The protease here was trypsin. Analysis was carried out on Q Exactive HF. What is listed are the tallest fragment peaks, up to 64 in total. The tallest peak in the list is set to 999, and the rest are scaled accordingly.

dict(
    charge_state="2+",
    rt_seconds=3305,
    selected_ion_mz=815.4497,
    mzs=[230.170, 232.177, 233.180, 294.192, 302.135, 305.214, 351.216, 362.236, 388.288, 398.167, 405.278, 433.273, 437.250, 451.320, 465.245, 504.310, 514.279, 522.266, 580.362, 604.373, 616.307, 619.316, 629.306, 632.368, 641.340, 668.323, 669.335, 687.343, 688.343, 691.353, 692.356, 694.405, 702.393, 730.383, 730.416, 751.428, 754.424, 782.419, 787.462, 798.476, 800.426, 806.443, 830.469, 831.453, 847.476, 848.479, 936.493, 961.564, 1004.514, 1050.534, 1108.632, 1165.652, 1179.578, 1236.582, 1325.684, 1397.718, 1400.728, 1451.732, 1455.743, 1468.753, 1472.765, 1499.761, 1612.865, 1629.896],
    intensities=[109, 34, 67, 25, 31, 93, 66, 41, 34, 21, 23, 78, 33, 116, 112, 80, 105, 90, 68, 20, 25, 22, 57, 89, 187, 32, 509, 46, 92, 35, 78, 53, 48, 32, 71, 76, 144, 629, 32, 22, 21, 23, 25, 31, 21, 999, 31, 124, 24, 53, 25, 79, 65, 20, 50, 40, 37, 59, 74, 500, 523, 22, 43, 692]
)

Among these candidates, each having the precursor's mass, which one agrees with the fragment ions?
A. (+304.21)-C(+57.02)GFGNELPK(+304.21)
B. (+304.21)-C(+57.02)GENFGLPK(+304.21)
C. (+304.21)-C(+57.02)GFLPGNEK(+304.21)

Answer: C
The b and y ions that match come to 8 for A, 7 for B and 15 for C.

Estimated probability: 0.99
Ion assignments: y1 (451.320), y2 (580.362), y3 (694.405), y4 (751.428), y5 (848.479), y6 (961.564), y7 (1108.632), y8 (1165.652), b1 (465.245), b2 (522.266), b3 (669.335), b4 (782.419), b6 (936.493), b7 (1050.534), b8 (1179.578), y5-H2O (830.469), y5-NH3 (831.453), a1 (437.250), a3 (641.340), a4 (754.424), prec-H2O++ (806.443), prec (1629.896), internal PGNE (398.167), whole tag (305.214)